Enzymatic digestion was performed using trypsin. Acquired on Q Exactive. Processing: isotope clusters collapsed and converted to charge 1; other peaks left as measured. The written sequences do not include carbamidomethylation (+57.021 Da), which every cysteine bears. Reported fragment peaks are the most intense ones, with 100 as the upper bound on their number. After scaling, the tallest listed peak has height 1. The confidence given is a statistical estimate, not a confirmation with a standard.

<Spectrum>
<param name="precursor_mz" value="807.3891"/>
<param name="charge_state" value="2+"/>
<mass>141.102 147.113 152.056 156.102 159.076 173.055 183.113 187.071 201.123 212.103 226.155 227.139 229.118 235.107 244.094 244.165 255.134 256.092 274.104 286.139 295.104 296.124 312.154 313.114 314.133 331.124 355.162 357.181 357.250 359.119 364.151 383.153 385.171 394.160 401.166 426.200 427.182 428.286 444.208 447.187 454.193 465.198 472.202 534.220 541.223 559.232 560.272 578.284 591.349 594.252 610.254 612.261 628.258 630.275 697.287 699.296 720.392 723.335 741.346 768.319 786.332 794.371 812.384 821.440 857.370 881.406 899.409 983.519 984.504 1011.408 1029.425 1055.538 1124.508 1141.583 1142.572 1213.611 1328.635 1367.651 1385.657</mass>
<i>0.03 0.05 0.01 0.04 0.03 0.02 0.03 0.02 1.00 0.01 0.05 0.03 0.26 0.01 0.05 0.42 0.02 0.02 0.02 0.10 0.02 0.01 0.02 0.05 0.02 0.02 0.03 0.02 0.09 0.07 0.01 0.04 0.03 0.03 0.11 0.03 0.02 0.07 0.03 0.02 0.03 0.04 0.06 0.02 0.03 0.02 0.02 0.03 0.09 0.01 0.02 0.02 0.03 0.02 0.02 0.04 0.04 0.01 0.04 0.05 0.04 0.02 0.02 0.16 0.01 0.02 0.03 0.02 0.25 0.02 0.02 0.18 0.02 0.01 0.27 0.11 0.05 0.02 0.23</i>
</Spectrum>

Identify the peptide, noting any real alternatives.
#1 DIGDASAYTQ[Deamidated]YALPK | near certain

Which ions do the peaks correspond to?
147.113: y1 | 244.165: y2 | 357.250: y3 | 428.286: y4 | 591.349: y5 | 720.392: y6 | 821.440: y7 | 984.504: y8 | 1055.538: y9 | 1142.572: y10 | 1213.611: y11 | 1328.635: y12 | 1385.657: y13 | 229.118: b2 | 286.139: b3 | 401.166: b4 | 472.202: b5 | 559.232: b6 | 630.275: b7 | 226.155: y2-H2O | 227.139: y2-NH3 | 1367.651: y13-H2O | 383.153: b4-H2O | 454.193: b5-H2O | 541.223: b6-H2O | 612.261: b7-H2O | 201.123: a2 | 444.208: a5 | 159.076: internal AS | 173.055: internal GD | 187.071: internal DA | 235.107: internal AY | 244.094: internal GDA | 256.092: internal DAS-H2O | 274.104: internal DAS | 331.124: internal GDAS | 364.151: internal Q[Deamidated]YA | 394.160: internal YTQ[Deamidated] | 465.198: internal AYTQ[Deamidated]

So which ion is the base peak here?
Assignment for m/z 201.123: a2, i.e. the first 2 residues (DI), charge 1+, minus CO.

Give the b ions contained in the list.
b2, b3, b4, b5, b6 and b7.